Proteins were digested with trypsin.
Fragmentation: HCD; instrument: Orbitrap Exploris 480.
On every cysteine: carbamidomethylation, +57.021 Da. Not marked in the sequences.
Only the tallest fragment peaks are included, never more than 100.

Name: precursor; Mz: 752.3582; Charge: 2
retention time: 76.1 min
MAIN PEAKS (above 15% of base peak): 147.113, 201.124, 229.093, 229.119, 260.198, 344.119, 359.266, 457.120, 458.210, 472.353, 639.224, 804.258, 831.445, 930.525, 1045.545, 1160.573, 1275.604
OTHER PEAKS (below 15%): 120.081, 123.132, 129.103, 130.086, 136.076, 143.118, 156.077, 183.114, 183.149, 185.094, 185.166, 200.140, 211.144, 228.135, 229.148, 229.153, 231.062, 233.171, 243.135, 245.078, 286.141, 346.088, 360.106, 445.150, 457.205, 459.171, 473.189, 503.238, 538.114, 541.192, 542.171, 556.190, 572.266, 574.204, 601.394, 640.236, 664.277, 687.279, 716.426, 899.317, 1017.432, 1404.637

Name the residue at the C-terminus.
Lysine (K).

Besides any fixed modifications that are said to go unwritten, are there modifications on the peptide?
None to report.

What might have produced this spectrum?
VEDDDVDDEIVIK
Posterior probability: 99%

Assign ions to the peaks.
- y1-18, 129.103
- y1-17, 130.086
- y1, 147.113
- a2, 201.124
- b2, 229.119
- int. DD, 231.062
- int. EI, 243.135
- int. ED, 245.078
- y2, 260.198
- int. DDD, 346.088
- y3, 359.266
- int. EDD, 360.106
- b4, 459.171
- y4, 472.353
- int. DDEI, 473.189
- b5-18, 556.190
- y10-17^2, 572.266
- b5, 574.204
- y5, 601.394
- y6, 716.426
- y7, 831.445
- y8, 930.525
- y9, 1045.545
- y10, 1160.573
- y11, 1275.604
- y12, 1404.637

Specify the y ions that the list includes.
y1, y2, y3, y4, y5, y6, y7, y8, y9, y10, y11 and y12.